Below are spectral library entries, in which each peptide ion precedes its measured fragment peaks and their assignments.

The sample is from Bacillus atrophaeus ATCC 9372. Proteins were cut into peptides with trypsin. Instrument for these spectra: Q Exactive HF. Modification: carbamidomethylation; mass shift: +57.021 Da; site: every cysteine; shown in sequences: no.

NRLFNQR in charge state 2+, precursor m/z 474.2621
67.747:72;
70.066:462;
84.045:132 "Imm-Q-NH3";
84.081:415;
84.947:77;
86.097:400 "Imm-L/I";
87.056:181 "a1";
88.039:138;
92.093:67;
95.489:72;
107.563:75;
110.071:111;
112.087:105 "Imm-R-NH3";
120.081:411 "Imm-F";
129.102:332;
147.113:87;
158.092:163 "y1-NH3";
175.119:535 "y1";
249.124:207;
254.124:329 "b2-NH3";
271.064:83;
271.150:179 "b2";
273.897:82;
286.150:110 "y2-NH3";
303.179:118 "y2";
344.939:122;
360.913:177;
361.916:294;
362.908:109;
378.921:186;
379.885:134;
379.932:108;
417.220:126 "y3";
428.214:105;
433.205:98;
438.920:239;
442.212:171;
455.904:358;
456.745:94;
457.235:259;
465.261:143 "precursor-H2O(2+)";
465.750:999 "precursor-NH3(2+)";
531.306:171 "b4";
559.698:80;
564.285:330 "y4";
573.779:125;
645.336:109 "b5";
677.372:472 "y5"
Confidence: confident, 99%

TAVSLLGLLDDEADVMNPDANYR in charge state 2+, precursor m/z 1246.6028
173.092:79 "b2";
175.118:101 "y1";
201.123:47 "int SL";
272.160:87 "b3";
337.186:81;
338.183:112 "y2";
340.223:55;
341.183:113 "b4-H2O";
353.217:95;
355.197:204;
359.193:99 "b4";
371.229:61 "int AVSL";
379.234:41;
436.255:93;
444.282:59 "a5";
450.270:85;
452.223:116 "y3";
454.266:224 "b5-H2O";
466.307:80;
468.281:113;
472.277:145 "b5";
484.315:63;
486.291:55;
507.292:93;
522.328:71;
523.262:479 "y4";
525.303:86;
549.342:71;
567.349:140 "b6-H2O";
585.362:109 "b6";
606.355:46;
612.372:99;
614.382:40;
620.376:123;
624.371:220 "b7-H2O";
638.287:45 "y5";
638.391:87;
642.384:133 "b7";
656.401:41;
718.320:44 "y6-NH3";
727.467:41 "a8";
735.342:999 "y6";
737.338:40;
737.466:145;
738.460:61;
755.470:137 "b8";
832.357:50 "y7-NH3";
849.385:530 "y7";
850.547:48 "b9-H2O";
868.546:52 "b9";
980.426:519 "y8";
1079.494:335 "y9";
1194.522:266 "y10";
1265.560:241 "y11";
1394.599:211 "y12";
1509.629:288 "y13";
1607.631:67 "y14-NH3";
1624.655:663 "y14";
1720.699:44 "y15-NH3";
1737.739:611 "y15";
1850.833:182 "y16";
1890.806:45 "y17-NH3";
1907.852:622 "y17";
2020.938:184 "y18"
Confidence: confident, 99%

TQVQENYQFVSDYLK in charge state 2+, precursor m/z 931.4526
129.103:132 "y1-H2O";
130.086:56 "y1-NH3";
136.076:154 "Imm-Y";
147.113:92 "y1";
159.808:52;
175.119:68;
185.129:98;
195.076:209;
202.119:66 "a2";
212.103:57 "b2-H2O";
228.134:119 "int QV";
230.113:999 "b2";
256.165:119;
260.461:39;
267.116:102;
272.171:52;
329.181:234 "b3";
346.207:61;
355.126:55;
357.174:70 "int VQE";
366.132:54 "int SDY";
372.153:68 "int QEN";
423.258:106 "y3";
424.142:46;
515.280:103;
538.291:65 "y4";
585.266:53;
586.280:82 "b5";
625.321:383 "y5";
639.926:56;
724.391:204 "y6";
738.397:52;
751.324:60;
793.314:55;
871.457:272 "y7";
872.448:72;
982.473:83 "y8-NH3";
991.434:50 "b8";
994.468:49;
999.513:149 "y8";
1074.565:70;
1111.464:58;
1121.515:58;
1148.470:51;
1159.588:72;
1162.575:121 "y9";
1246.601:86;
1247.594:97;
1276.620:220 "y10";
1352.588:69;
1388.656:64 "y11-NH3";
1405.657:290 "y11";
1516.683:186 "y12-NH3";
1533.707:167 "y12";
1632.789:231 "y13"
Confidence: confident, 99%